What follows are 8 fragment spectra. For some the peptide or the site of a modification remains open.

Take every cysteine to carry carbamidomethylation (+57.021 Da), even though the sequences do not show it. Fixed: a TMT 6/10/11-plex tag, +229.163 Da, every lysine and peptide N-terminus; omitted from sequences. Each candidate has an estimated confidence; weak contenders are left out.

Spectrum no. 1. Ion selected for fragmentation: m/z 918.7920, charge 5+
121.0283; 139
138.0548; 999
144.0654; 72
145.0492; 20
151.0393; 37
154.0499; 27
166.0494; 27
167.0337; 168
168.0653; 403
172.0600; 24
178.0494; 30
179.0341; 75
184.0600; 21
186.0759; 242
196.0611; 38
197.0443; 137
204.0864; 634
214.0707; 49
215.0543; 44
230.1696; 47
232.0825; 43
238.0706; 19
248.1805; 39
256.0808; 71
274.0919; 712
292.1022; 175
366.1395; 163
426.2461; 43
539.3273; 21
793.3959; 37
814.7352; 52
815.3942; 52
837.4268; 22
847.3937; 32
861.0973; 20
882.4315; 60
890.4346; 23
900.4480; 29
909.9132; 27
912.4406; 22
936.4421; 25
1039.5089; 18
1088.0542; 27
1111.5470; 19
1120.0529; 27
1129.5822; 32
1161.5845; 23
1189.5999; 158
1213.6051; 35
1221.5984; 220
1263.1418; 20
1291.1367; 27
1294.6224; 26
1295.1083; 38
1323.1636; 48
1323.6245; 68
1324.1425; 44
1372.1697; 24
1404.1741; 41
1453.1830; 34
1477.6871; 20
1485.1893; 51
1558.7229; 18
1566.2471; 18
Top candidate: TN[Glycan:HexNAc4Hex5Fuc1NeuAc2]ITQEHFSHM[Oxidation]ELPGPR
Estimated confidence: 90%
Precursor mass error: -2.7 ppm | Backbone bonds with an ion: 5 of 16
Annotation: oxonium HexNAc fragment at 138.05; oxonium HexNAc fragment at 144.07; oxonium HexNAc-2H2O at 168.07; oxonium HexNAc-H2O at 186.08; oxonium HexNAc at 204.09; intact tag at 230.17; oxonium NeuAc-H2O at 274.09; oxonium NeuAc at 292.10; oxonium HexHexNAc at 366.14; y4 at 426.25; y5 at 539.33; Y1^3 at 814.74; y7 at 815.39; Y2^3 at 882.43; Y3^3 at 936.44; y9 at 1039.51; Y0^2 at 1120.05; Y1^2 at 1221.60; Y1+Fuc^2 at 1294.62; Y2^2 at 1323.16; y11 at 1323.62; Y3^2 at 1404.17; Y4^2 at 1485.19; Y5^2 at 1566.25

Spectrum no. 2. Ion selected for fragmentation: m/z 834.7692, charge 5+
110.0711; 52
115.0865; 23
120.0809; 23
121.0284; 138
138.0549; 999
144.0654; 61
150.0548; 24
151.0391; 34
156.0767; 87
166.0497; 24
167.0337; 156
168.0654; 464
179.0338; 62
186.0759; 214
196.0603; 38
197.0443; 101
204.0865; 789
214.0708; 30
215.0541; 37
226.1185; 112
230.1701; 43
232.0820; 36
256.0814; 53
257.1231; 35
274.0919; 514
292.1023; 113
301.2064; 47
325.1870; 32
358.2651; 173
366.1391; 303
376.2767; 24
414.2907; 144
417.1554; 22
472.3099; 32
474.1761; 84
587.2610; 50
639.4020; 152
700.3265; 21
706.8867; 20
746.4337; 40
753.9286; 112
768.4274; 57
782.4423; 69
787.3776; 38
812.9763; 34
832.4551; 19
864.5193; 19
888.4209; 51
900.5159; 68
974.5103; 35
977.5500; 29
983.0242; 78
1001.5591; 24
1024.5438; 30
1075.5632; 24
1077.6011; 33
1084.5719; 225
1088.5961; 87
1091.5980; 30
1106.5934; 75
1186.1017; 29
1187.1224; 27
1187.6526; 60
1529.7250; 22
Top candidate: ALPQPQN[Glycan:HexNAc4Hex5NeuAc2]VTSLLGCTH
Estimated confidence: 90%
Precursor mass error: +0.5 ppm | Backbone bonds with an ion: 11 of 15
Annotation: imm. H at 110.07; oxonium HexNAc fragment at 138.05; oxonium HexNAc fragment at 144.07; y1 at 156.08; oxonium HexNAc-2H2O at 168.07; oxonium HexNAc-H2O at 186.08; oxonium HexNAc at 204.09; internal-PQ at 226.12; intact tag at 230.17; y2 at 257.12; oxonium NeuAc-H2O at 274.09; oxonium NeuAc at 292.10; b1 at 301.21; oxonium HexHexNAc at 366.14; b2 at 414.29; y3 at 417.16; y4 at 474.18; y5 at 587.26; b4 at 639.40; y7 at 787.38; b6 at 864.52; y8 at 888.42; Y0^2 at 983.02; Y1^2 at 1084.57; Y2^2 at 1186.10

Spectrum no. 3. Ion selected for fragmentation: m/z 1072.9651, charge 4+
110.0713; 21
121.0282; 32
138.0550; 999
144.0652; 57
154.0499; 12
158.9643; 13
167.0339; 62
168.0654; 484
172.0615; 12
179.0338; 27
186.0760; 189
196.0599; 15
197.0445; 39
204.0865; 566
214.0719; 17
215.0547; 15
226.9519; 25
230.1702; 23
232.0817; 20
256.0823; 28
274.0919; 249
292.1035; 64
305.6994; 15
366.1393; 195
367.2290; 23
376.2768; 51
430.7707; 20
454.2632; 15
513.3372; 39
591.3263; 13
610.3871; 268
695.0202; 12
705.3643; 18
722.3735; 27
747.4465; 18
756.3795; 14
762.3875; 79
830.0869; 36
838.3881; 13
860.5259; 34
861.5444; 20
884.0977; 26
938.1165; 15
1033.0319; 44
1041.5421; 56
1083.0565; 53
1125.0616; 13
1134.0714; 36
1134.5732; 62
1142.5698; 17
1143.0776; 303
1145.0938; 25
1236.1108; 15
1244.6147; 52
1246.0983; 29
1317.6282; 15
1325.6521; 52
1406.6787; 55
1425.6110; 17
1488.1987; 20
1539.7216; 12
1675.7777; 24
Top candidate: no peptide assigned

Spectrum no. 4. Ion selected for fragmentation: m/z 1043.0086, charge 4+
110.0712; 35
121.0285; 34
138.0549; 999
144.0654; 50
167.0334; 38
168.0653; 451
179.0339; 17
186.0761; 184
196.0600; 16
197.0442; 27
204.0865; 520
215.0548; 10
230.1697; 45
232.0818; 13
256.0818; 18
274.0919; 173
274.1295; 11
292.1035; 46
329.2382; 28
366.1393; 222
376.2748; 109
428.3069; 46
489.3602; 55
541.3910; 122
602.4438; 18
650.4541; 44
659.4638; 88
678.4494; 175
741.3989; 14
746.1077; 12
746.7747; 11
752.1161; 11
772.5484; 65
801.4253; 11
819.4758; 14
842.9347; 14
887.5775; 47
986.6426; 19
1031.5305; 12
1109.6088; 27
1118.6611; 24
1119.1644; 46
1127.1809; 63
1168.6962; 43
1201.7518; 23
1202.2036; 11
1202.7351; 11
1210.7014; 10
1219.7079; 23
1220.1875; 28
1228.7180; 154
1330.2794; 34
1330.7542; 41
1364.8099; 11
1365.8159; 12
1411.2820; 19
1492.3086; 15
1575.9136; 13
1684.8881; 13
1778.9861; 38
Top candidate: VVLHPN[Glycan:HexNAc4Hex5NeuAc1]YSQVDIGLIK with an M+2 precursor
Estimated confidence: 90%
Backbone bonds with an ion: 12 of 15
Annotation: imm. H at 110.07; oxonium HexNAc fragment at 138.05; oxonium HexNAc fragment at 144.07; oxonium HexNAc-2H2O at 168.07; oxonium HexNAc-H2O at 186.08; oxonium HexNAc at 204.09; intact tag at 230.17; oxonium NeuAc-H2O at 274.09; oxonium NeuAc at 292.10; b1 at 329.24; oxonium HexHexNAc at 366.14; y1 at 376.27; b2 at 428.31; y2 at 489.36; b3 at 541.39; y3 at 602.44; a4 at 650.45; y4 at 659.46; b4 at 678.45; b11^2 at 741.40; y5 at 772.55; Y1^3 at 819.48; y6 at 887.58; y7 at 986.64; Y0^2 at 1127.18; Y1^2 at 1228.72; y10 at 1364.81; y10+i at 1365.82; Y3^2 at 1411.28; Y4^2 at 1492.31

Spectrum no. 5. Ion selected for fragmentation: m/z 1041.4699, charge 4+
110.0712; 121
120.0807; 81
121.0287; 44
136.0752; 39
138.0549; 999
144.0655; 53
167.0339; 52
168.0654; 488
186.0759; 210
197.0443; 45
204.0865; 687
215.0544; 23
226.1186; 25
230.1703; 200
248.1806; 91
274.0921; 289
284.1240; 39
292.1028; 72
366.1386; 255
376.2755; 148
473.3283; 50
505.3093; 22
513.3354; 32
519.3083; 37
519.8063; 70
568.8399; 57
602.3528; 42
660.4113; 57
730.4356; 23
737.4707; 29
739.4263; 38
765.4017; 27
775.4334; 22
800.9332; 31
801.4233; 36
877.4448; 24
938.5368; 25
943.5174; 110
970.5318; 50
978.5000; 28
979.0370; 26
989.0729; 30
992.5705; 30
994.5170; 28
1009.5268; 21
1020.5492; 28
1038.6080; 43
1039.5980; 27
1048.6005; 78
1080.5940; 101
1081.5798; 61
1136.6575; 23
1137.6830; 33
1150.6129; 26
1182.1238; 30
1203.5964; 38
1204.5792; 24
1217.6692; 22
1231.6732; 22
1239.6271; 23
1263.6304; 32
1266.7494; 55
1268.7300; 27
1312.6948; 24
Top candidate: N[Glycan:HexNAc4Hex5NeuAc2]LSM[Oxidation]PLLPADFHK with an M+1 precursor
Estimated confidence: 90%
Backbone bonds with an ion: 6 of 12
Annotation: imm. H at 110.07; imm. F at 120.08; oxonium HexNAc fragment at 138.05; oxonium HexNAc fragment at 144.07; oxonium HexNAc-2H2O at 168.07; oxonium HexNAc-H2O at 186.08; oxonium HexNAc at 204.09; intact tag at 230.17; oxonium NeuAc-H2O at 274.09; internal-PAD at 284.12; oxonium NeuAc at 292.10; oxonium HexHexNAc at 366.14; y1 at 376.28; y2 at 513.34; y7-H2O^2 at 519.81; y3 at 660.41; y4 at 775.43; y6 at 943.52; Y0^2 at 979.04; y7-H2O at 1038.61; y7-NH3 at 1039.60; Y1^2 at 1080.59; Y2^2 at 1182.12; y9 at 1266.75

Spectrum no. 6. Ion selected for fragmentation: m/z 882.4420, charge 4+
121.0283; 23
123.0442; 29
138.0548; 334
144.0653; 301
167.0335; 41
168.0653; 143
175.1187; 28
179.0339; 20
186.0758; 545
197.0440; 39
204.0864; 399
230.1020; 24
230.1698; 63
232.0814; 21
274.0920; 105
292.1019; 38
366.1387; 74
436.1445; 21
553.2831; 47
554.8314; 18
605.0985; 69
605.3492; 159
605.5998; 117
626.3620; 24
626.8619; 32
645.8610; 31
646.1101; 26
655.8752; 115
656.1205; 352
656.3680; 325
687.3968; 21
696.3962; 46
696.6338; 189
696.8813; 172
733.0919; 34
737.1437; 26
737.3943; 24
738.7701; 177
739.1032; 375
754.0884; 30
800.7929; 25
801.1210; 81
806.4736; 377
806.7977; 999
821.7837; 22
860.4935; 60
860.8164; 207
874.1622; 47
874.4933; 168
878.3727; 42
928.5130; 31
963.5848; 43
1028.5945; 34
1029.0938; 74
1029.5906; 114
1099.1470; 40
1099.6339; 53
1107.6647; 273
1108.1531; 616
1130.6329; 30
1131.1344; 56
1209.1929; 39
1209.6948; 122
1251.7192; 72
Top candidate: unassigned

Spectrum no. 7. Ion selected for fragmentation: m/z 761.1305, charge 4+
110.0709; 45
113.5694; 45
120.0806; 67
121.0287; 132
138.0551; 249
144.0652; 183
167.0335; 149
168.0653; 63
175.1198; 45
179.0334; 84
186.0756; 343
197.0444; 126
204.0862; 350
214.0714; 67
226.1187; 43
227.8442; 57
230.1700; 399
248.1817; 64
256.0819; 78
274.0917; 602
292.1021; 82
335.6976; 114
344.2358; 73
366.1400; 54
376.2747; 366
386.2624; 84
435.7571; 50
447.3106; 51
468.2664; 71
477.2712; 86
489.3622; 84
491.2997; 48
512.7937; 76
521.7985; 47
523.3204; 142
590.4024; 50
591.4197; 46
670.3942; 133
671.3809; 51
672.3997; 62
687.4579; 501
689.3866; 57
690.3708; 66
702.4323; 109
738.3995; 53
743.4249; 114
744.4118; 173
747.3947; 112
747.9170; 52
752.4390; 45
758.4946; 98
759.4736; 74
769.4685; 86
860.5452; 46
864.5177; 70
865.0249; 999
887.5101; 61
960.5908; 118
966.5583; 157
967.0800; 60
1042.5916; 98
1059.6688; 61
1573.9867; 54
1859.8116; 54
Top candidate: GVHFVTTAPTLK with O-linked sugar of composition HexNAc2Hex2NeuAc2 (+1312.455 Da) (unlocalised)
Estimated confidence: 90%
Annotation: imm. H at 110.07; imm. F at 120.08; oxonium HexNAc fragment at 138.06; oxonium HexNAc fragment at 144.07; oxonium HexNAc-2H2O at 168.07; oxonium HexNAc-H2O at 186.08; oxonium HexNAc at 204.09; intact tag at 230.17; oxonium NeuAc-H2O at 274.09; oxonium NeuAc at 292.10; b4^2 at 335.70; y4^2 at 344.24; oxonium HexHexNAc at 366.14; y1 at 376.27; b2 at 386.26; b6^2 at 435.76; b7-H2O^2 at 477.27; y2 at 489.36; b8-H2O^2 at 512.79; b8^2 at 521.80; b3 at 523.32; y3 at 590.40; b4 at 670.39; y10^2 at 672.40; y4 at 687.46; y5 at 758.49; b5 at 769.47; Y0^2 at 865.02; y7 at 960.59; Y1^2 at 966.56; b8 at 1042.59; y8 at 1059.67

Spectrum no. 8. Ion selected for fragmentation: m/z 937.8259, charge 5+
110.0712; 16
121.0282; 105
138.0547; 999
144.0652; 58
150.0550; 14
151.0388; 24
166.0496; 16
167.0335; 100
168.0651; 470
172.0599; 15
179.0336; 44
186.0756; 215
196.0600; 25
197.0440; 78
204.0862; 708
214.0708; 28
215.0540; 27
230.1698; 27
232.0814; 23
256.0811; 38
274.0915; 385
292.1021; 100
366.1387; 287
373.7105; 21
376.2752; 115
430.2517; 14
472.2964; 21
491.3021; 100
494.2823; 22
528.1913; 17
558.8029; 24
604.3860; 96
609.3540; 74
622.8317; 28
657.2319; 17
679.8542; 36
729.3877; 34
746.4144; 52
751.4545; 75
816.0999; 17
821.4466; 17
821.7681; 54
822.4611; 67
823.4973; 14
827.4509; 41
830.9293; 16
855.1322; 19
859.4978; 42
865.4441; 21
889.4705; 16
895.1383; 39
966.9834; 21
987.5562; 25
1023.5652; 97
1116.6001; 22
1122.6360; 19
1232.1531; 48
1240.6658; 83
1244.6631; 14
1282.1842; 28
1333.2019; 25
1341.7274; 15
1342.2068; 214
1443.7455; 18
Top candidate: ELHHLQEQN[Glycan:HexNAc4Hex5NeuAc2]VSNAFLDK
Estimated confidence: 90%
Precursor mass error: -0.4 ppm | Backbone bonds with an ion: 13 of 16
Annotation: imm. H at 110.07; oxonium HexNAc fragment at 138.05; oxonium HexNAc fragment at 144.07; oxonium HexNAc-2H2O at 168.07; oxonium HexNAc-H2O at 186.08; oxonium HexNAc at 204.09; intact tag at 230.17; oxonium NeuAc-H2O at 274.09; oxonium NeuAc at 292.10; oxonium HexHexNAc at 366.14; b4^2 at 373.71; y1 at 376.28; b5^2 at 430.25; b2 at 472.30; y2 at 491.30; b6^2 at 494.28; oxonium Hex2HexNAc at 528.19; b7^2 at 558.80; y3 at 604.39; b3 at 609.35; b8^2 at 622.83; oxonium HexHexNAcNeuAc at 657.23; b9^2 at 679.85; b10^2 at 729.39; b4 at 746.41; y4 at 751.45; Y0^3 at 827.45; b5 at 859.50; b13^2 at 865.44; Y1^3 at 895.14; b6 at 987.56; y7 at 1023.57; b7 at 1116.60; y8 at 1122.64; Y0^2 at 1240.67; b8 at 1244.66; Y1^2 at 1342.21; Y2^2 at 1443.75

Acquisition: The biological source of the sample is Homo sapiens. The study characterizes the vitreous proteome and phosphoproteome of patients with idiopathic epiretinal membrane, compared with patients with idiopathic macular hole as controls, to find fibrosis-related biomarkers and therapeutic targets. Samples were TMT-labelled and pooled, with parallel reaction monitoring used for verification. Sample conditions: material: vitreous humor. Protease: trypsin. Fragmentation by HCD; spectra measured on Orbitrap Exploris 480.